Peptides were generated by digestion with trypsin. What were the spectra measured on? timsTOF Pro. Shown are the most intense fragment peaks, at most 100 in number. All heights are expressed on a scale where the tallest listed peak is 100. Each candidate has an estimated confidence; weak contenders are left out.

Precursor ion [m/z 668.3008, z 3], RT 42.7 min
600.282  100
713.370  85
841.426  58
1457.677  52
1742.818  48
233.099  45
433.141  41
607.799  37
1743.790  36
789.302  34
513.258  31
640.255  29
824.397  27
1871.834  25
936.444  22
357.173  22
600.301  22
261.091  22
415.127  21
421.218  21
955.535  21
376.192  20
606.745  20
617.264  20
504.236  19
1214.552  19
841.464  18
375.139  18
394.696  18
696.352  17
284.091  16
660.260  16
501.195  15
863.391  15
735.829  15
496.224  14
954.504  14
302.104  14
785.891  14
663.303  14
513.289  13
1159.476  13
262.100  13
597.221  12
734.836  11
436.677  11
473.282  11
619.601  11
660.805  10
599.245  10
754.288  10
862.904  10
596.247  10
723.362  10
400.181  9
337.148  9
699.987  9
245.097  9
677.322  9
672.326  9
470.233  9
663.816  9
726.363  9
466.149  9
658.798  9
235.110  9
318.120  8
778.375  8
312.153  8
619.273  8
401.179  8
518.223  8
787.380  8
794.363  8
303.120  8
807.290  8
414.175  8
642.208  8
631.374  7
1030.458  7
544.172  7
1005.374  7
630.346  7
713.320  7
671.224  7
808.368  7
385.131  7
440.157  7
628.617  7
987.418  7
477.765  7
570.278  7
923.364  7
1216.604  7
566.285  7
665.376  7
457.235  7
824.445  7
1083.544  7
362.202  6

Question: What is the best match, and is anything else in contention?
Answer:
1. MEGDLNEMEIQLSHSNR, 99%

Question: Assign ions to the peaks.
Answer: {"y5": 600.282, "y6": 713.370, "y7": 841.426, "y12": 1457.677, "y15": 1742.818, "a2": 233.099, "b4": 433.141, "y10^2+": 607.799, "b7": 789.302, "y4": 513.258, "y7-NH3": 824.397, "y16": 1871.834, "y16^2+": 936.444, "b2": 261.091, "b4-H2O": 415.127, "y7^2+": 421.218, "y3": 376.192, "y6-NH3": 696.352, "b6": 660.260, "y15-NH3^2+": 863.391, "y4-NH3": 496.224, "y8": 954.504, "y13^2+": 785.891, "y15-H2O^2+": 862.904, "internal-GDLN": 400.181, "y11^2+": 672.326, "y11-NH3^2+": 663.816, "y8^2+": 477.765, "y9": 1083.544}

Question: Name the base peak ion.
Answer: m/z 600.282, ion y5, the last 5 residues (SHSNR), charge 1+.

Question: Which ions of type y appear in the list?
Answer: y3, y4, y5, y6, y7, y8, y9, y10, y11, y12, y13, y15 and y16.

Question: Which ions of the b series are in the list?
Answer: b2, b4, b6 and b7.

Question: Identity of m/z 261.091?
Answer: The peak at m/z 261.091 is the ion b2, which here means the first 2 residues (ME), charge 1+.